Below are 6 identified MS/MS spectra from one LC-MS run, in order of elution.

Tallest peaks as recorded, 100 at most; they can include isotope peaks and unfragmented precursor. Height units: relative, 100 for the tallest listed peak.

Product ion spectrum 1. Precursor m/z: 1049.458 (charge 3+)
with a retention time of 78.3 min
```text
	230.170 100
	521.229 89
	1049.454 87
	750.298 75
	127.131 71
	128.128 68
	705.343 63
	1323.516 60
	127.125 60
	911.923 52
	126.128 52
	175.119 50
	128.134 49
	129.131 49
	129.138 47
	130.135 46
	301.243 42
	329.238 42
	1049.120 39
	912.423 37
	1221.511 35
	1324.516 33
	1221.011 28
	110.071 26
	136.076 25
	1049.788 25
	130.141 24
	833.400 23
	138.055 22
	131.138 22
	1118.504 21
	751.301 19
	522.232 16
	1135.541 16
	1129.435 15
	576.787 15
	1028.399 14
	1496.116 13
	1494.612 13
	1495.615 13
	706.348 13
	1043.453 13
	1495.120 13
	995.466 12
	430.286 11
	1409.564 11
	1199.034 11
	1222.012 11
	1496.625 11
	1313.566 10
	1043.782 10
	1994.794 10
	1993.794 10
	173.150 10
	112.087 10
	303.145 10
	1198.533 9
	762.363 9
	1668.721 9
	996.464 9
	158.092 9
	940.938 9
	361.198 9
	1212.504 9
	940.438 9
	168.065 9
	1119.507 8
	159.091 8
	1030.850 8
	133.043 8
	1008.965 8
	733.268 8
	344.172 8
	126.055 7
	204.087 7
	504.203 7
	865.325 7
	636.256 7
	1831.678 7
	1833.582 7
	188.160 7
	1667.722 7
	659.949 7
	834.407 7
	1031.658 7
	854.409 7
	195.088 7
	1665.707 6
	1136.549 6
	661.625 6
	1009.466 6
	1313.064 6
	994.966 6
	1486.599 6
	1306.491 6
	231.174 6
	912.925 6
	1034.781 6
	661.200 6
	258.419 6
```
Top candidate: [TMT6plex]-VTC[Carbamidomethyl]DGAYRPVC[Carbamidomethyl]AQDGHTYDNDC[Carbamidomethyl]WR as its M+1 isotope, probability 99%
Modifications: a TMT 6/10/11-plex tag on the N-terminus, carbamidomethylation on C3, carbamidomethylation on C11 and carbamidomethylation on C22
Assigned peaks: 175.119 y1, 361.198 y2, 521.229 y3, 636.256 y4, 750.298 y5, 865.325 y6, 1129.435 y8, 1323.516 y10, 1993.794 y16, 1221.011 y20²⁺, 329.238 b1, 430.286 b2, 705.343 b4, 762.363 b5, 833.400 b6, 576.787 b8²⁺, 854.409 b13²⁺, 911.923 b14²⁺, 940.438 b15²⁺, 1008.965 b16²⁺, 1198.533 b19²⁺, 1313.064 b21²⁺, 158.092 y1-NH3, 344.172 y2-NH3, 504.203 y3-NH3, 733.268 y5-NH3, 1306.491 y10-NH3, 1212.504 y20-NH3²⁺, 1135.541 b8-NH3, 301.243 a1, 1043.453 precursor-NH3³⁺, 1049.120 precursor³⁺, 195.088 int. GH, 110.071 imm(H), 112.087 imm(R-NH3), 133.043 imm(C(cam)), 136.076 imm(Y), 159.091 imm(W), 230.170 tag ion, 126.128 tag reporter, 127.125 tag reporter, 127.131 tag reporter, 128.128 tag reporter, 128.134 tag reporter, 129.131 tag reporter, 129.138 tag reporter, 130.135 tag reporter, 130.141 tag reporter, 131.138 tag reporter, 231.174 tag ion iso1, 522.232 y3 iso1, 706.348 b4 iso1, 751.301 y5 iso1, 834.407 b6 iso1, 912.423 b14²⁺ iso1, 912.925 b14²⁺ iso2, 940.938 b15²⁺ iso1, 1009.466 b16²⁺ iso1, 1043.782 precursor-NH3³⁺ iso1, 1049.454 precursor³⁺ iso1, 1049.788 precursor³⁺ iso2, 1136.549 b8-NH3 iso1, 1199.034 b19²⁺ iso1, 1221.511 y20²⁺ iso1, 1222.012 y20²⁺ iso2, 1313.566 b21²⁺ iso1, 1324.516 y10 iso1, 1994.794 y16 iso1

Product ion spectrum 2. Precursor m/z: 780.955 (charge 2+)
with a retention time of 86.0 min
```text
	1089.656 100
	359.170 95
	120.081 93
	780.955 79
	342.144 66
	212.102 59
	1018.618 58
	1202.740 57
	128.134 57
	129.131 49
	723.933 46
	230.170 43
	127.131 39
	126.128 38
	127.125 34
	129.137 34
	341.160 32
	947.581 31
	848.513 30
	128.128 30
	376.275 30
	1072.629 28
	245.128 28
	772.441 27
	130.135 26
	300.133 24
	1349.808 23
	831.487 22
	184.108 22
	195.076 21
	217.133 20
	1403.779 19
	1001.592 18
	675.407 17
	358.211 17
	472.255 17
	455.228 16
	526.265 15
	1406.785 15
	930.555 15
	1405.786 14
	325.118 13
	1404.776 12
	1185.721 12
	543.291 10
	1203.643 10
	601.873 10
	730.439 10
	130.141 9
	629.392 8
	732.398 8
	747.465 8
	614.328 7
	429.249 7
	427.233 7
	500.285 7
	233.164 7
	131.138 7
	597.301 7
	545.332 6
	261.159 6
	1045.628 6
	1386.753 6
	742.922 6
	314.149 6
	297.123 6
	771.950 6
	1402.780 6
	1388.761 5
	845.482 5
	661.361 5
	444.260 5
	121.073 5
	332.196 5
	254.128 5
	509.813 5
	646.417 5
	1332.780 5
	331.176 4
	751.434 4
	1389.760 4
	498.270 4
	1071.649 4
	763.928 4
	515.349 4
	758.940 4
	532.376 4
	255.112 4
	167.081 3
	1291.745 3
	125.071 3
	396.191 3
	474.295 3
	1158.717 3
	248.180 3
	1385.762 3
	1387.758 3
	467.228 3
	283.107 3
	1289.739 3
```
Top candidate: NPFLAAVTTNRK[TMT6plex], probability 99%
Modifications: a TMT 6/10/11-plex tag on K12
Assigned peaks: 376.275 y1, 532.376 y2, 646.417 y3, 747.465 y4, 848.513 y5, 947.581 y6, 474.295 y6²⁺, 1018.618 y7, 509.813 y7²⁺, 1089.656 y8, 545.332 y8²⁺, 1202.740 y9, 601.873 y9²⁺, 1349.808 y10, 675.407 y10²⁺, 723.933 y11²⁺, 212.102 b2, 359.170 b3, 472.255 b4, 543.291 b5, 614.328 b6, 515.349 y2-NH3, 629.392 y3-NH3, 730.439 y4-NH3, 831.487 y5-NH3, 930.555 y6-NH3, 1001.592 y7-NH3, 1071.649 y8-H2O, 1072.629 y8-NH3, 1185.721 y9-NH3, 1332.780 y10-NH3, 195.076 b2-NH3, 341.160 b3-H2O, 342.144 b3-NH3, 455.228 b4-NH3, 526.265 b5-NH3, 597.301 b6-NH3, 184.108 a2, 331.176 a3, 444.260 a4, 771.950 precursor-H2O²⁺, 772.441 precursor-NH3²⁺, 780.955 precursor²⁺, 217.133 int. PF-CO, 233.164 int. FL-CO, 245.128 int. PF, 261.159 int. FL, 332.196 int. FLA, 358.211 int. PFL, 429.249 int. PFLA, 500.285 int. PFLAA, 120.081 imm(F), 230.170 tag ion, 126.128 tag reporter, 127.125 tag reporter, 127.131 tag reporter, 128.128 tag reporter, 128.134 tag reporter, 129.131 tag reporter, 129.137 tag reporter, 130.135 tag reporter, 130.141 tag reporter, 131.138 tag reporter

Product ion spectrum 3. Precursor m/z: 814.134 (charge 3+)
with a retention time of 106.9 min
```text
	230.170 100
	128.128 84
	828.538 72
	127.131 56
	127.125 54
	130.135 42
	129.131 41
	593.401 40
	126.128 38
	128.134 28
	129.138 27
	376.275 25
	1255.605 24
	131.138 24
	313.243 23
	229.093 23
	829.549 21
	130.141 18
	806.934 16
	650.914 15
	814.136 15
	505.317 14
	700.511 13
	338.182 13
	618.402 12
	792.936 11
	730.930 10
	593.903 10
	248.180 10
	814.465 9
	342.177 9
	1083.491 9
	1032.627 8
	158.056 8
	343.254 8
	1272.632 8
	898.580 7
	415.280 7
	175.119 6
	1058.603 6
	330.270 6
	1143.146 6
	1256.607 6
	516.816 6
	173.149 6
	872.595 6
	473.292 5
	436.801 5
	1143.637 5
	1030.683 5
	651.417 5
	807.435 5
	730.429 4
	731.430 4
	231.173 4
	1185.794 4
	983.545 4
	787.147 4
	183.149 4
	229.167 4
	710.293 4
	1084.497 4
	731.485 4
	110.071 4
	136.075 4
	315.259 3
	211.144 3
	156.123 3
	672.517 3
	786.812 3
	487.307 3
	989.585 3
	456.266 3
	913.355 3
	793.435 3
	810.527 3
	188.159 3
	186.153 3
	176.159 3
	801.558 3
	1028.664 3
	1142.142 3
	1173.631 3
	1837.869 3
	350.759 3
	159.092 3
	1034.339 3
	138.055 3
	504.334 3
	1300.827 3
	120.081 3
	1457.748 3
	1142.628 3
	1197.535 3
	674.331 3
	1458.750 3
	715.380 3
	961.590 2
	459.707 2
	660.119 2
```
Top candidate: [TMT6plex]-LK[TMT6plex]EC[Carbamidomethyl]C[Trioxidation]DK[TMT6plex]PLLEK[TMT6plex], probability 90%
Modifications: a TMT 6/10/11-plex tag on the N-terminus, a TMT 6/10/11-plex tag on K2, carbamidomethylation on C4, trioxidation on C5, a TMT 6/10/11-plex tag on K7 and a TMT 6/10/11-plex tag on K12
Assigned peaks: 376.275 y1, 505.317 y2, 618.402 y3, 731.485 y4, 828.538 y5, 1185.794 y6, 593.401 y6²⁺, 1300.827 y7, 650.914 y7²⁺, 343.254 b1, 700.511 b2, 350.759 b2²⁺, 415.280 b3²⁺, 989.585 b4, 1255.605 b6, 806.934 b7²⁺, 487.307 y2-H2O, 810.527 y5-H2O, 315.259 a1, 672.517 a2, 801.558 a3, 961.590 a4, 814.136 precursor³⁺, 230.170 tag ion, 126.128 tag reporter, 127.125 tag reporter, 127.131 tag reporter, 128.128 tag reporter, 128.134 tag reporter, 129.131 tag reporter, 129.138 tag reporter, 130.135 tag reporter, 130.141 tag reporter, 131.138 tag reporter, 231.173 tag ion iso1, 593.903 y6²⁺ iso1, 651.417 y7²⁺ iso1, 807.435 b7²⁺ iso1, 814.465 precursor³⁺ iso1, 1256.607 b6 iso1

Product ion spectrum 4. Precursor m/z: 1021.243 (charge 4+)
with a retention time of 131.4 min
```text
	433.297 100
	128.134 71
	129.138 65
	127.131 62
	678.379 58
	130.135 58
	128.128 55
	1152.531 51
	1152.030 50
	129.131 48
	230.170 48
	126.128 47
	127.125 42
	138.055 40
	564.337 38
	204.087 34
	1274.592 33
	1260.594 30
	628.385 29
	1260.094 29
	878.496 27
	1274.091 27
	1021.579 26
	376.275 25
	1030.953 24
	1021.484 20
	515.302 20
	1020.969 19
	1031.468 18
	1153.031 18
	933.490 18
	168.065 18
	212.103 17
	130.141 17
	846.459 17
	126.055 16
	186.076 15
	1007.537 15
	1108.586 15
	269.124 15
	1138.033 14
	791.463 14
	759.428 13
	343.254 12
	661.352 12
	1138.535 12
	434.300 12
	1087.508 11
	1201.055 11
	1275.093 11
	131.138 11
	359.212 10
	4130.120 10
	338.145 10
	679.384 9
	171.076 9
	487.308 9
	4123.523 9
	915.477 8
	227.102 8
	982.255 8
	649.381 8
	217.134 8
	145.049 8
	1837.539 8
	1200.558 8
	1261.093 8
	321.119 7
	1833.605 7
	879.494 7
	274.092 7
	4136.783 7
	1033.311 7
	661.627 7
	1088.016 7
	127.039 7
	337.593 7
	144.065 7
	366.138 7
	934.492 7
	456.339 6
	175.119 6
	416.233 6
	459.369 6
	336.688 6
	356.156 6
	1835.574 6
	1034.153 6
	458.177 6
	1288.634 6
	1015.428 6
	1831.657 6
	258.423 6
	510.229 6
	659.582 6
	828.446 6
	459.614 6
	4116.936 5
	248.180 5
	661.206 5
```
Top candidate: [TMT6plex]-EGVLMSSPEEGGEEERDLEPFPNGSATESLNMGK[TMT6plex] as its M+1 isotope, probability 90% or [TMT6plex]-EGVLMSSPEEGGEEERDLEPFPN[Deamidated]GSATESLNMGK[TMT6plex], probability 10%
Deamidation and a 13C precursor both add about 1 Da.
Modifications: a TMT 6/10/11-plex tag on the N-terminus and a TMT 6/10/11-plex tag on K34
Assigned peaks (first sequence): 376.275 y1, 433.297 y2, 564.337 y3, 678.379 y4, 791.463 y5, 878.496 y6, 1007.537 y7, 1108.586 y8, 359.212 b1, 416.233 b2, 515.302 b3, 628.385 b4, 759.428 b5, 846.459 b6, 933.490 b7, 1288.634 b10, 1087.508 b18²⁺, 1152.030 b19²⁺, 1200.558 b20²⁺, 1274.091 b21²⁺, 661.352 y4-NH3, 828.446 b6-H2O, 915.477 b7-H2O, 487.308 a3, 212.103 int. PN, 227.102 int. PE, 269.124 int. PNG, 356.156 int. PNGS, 230.170 tag ion, 126.128 tag reporter, 127.125 tag reporter, 127.131 tag reporter, 128.128 tag reporter, 128.134 tag reporter, 129.131 tag reporter, 129.138 tag reporter, 130.135 tag reporter, 130.141 tag reporter, 131.138 tag reporter, 434.300 y2 iso1, 679.384 y4 iso1, 879.494 y6 iso1, 934.492 b7 iso1, 1088.016 b18²⁺ iso1, 1152.531 b19²⁺ iso1, 1153.031 b19²⁺ iso2, 1201.055 b20²⁺ iso1, 1274.592 b21²⁺ iso1, 1275.093 b21²⁺ iso2

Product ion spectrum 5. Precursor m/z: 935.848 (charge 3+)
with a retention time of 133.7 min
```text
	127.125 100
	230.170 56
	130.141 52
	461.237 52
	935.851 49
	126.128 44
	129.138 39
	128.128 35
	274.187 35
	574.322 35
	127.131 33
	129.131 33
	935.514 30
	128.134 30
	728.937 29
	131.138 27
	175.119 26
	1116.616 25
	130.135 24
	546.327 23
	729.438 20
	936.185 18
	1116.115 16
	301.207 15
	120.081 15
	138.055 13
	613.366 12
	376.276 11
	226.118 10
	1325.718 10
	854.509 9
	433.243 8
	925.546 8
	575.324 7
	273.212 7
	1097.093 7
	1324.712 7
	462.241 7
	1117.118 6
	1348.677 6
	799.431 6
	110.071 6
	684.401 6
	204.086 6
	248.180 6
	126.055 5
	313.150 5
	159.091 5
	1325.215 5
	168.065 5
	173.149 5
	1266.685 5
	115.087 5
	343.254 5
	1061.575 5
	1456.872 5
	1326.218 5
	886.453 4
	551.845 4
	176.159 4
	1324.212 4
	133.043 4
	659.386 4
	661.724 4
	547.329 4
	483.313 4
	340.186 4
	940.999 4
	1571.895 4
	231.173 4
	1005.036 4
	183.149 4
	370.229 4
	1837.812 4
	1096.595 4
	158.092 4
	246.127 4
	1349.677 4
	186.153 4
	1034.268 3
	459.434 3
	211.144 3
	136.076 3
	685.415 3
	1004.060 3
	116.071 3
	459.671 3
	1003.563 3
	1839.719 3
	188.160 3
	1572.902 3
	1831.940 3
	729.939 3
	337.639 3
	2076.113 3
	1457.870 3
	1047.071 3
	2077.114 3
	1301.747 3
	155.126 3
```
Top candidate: [TMT6plex]-AC[Carbamidomethyl]IPQSFTVDSSK[TMT6plex]AGLAPLEVR as its M+1 isotope, probability 99%
Modifications: a TMT 6/10/11-plex tag on the N-terminus, carbamidomethylation on C2 and a TMT 6/10/11-plex tag on K13
Assigned peaks: 175.119 y1, 274.187 y2, 613.366 y5, 684.401 y6, 854.509 y8, 925.546 y9, 685.415 y11²⁺, 1456.872 y12, 728.937 y12²⁺, 1571.895 y13, 1003.563 y17²⁺, 1116.115 y19²⁺, 301.207 b1, 461.237 b2, 574.322 b3, 799.431 b5, 1348.677 b10, 1096.595 b17²⁺, 158.092 y1-NH3, 273.212 a1, 433.243 a2, 546.327 a3, 935.514 precursor³⁺, 183.149 int. IP-CO, 211.144 int. IP, 226.118 int. PQ, 313.150 int. PQS, 340.186 int. PLE, 120.081 imm(F), 133.043 imm(C(cam)), 230.170 tag ion, 126.128 tag reporter, 127.125 tag reporter, 127.131 tag reporter, 128.128 tag reporter, 128.134 tag reporter, 129.131 tag reporter, 129.138 tag reporter, 130.135 tag reporter, 130.141 tag reporter, 131.138 tag reporter, 231.173 tag ion iso1, 462.241 b2 iso1, 547.329 a3 iso1, 575.324 b3 iso1, 729.438 y12²⁺ iso1, 729.939 y12²⁺ iso2, 935.851 precursor³⁺ iso1, 936.185 precursor³⁺ iso2, 1004.060 y17²⁺ iso1, 1097.093 b17²⁺ iso1, 1116.616 y19²⁺ iso1, 1117.118 y19²⁺ iso2, 1349.677 b10 iso1, 1457.870 y12 iso1, 1572.902 y13 iso1

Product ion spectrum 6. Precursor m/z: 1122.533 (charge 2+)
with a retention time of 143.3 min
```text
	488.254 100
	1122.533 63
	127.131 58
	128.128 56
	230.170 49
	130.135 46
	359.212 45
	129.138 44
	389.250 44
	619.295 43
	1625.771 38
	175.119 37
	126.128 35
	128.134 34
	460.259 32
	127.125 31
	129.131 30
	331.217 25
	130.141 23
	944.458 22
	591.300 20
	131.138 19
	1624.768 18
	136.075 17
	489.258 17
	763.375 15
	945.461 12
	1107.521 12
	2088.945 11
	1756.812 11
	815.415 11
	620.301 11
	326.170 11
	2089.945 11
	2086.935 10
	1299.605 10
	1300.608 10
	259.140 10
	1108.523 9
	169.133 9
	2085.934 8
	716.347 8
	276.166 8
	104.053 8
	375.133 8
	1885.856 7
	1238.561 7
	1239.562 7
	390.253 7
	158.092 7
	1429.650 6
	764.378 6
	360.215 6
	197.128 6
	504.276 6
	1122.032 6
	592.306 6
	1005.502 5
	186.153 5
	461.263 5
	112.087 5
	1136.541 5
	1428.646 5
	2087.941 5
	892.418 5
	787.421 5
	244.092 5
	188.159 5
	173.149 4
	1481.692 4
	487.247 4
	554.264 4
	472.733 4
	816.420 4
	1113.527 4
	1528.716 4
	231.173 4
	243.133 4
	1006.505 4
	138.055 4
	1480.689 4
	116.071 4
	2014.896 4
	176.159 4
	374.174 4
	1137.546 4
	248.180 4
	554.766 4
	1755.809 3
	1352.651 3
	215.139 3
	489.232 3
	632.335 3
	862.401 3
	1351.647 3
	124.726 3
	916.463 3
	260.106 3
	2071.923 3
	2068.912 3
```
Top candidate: [TMT6plex]-EEMPVEYMLEMQDITR as its M+1 isotope, probability 99%
Modifications: a TMT 6/10/11-plex tag on the N-terminus
Assigned peaks: 175.119 y1, 276.166 y2, 389.250 y3, 504.276 y4, 632.335 y5, 763.375 y6, 892.418 y7, 1005.502 y8, 1136.541 y9, 1299.605 y10, 1428.646 y11, 1624.768 y13, 1755.809 y14, 359.212 b1, 488.254 b2, 619.295 b3, 716.347 b4, 815.415 b5, 944.458 b6, 1107.521 b7, 1238.561 b8, 1351.647 b9, 1480.689 b10, 158.092 y1-NH3, 259.140 y2-NH3, 487.247 y4-NH3, 331.217 a1, 460.259 a2, 591.300 a3, 787.421 a5, 916.463 a6, 1113.527 precursor-NH3²⁺, 1122.032 precursor²⁺, 169.133 int. PV-CO, 197.128 int. PV, 215.139 int. IT, 243.133 int. LE, 244.092 int. QD, 260.106 int. MQ, 326.170 int. PVE, 374.174 int. MLE, 375.133 int. MQD, 489.232 int. PVEY, 104.053 imm(M), 112.087 imm(R-NH3), 136.075 imm(Y), 230.170 tag ion, 126.128 tag reporter, 127.125 tag reporter, 127.131 tag reporter, 128.128 tag reporter, 128.134 tag reporter, 129.131 tag reporter, 129.138 tag reporter, 130.135 tag reporter, 130.141 tag reporter, 131.138 tag reporter, 231.173 tag ion iso1, 360.215 b1 iso1, 390.253 y3 iso1, 461.263 a2 iso1, 489.258 b2 iso1, 592.306 a3 iso1, 620.301 b3 iso1, 764.378 y6 iso1, 816.420 b5 iso1, 945.461 b6 iso1, 1006.505 y8 iso1, 1108.523 b7 iso1, 1122.533 precursor²⁺ iso1, 1137.546 y9 iso1, 1239.562 b8 iso1, 1300.608 y10 iso1, 1352.651 b9 iso1, 1429.650 y11 iso1, 1481.692 b10 iso1, 1625.771 y13 iso1, 1756.812 y14 iso1

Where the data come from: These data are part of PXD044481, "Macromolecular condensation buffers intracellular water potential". Origin (species): Mus musculus. Proteins were digested with trypsin. Acquisition: HCD on Q Exactive.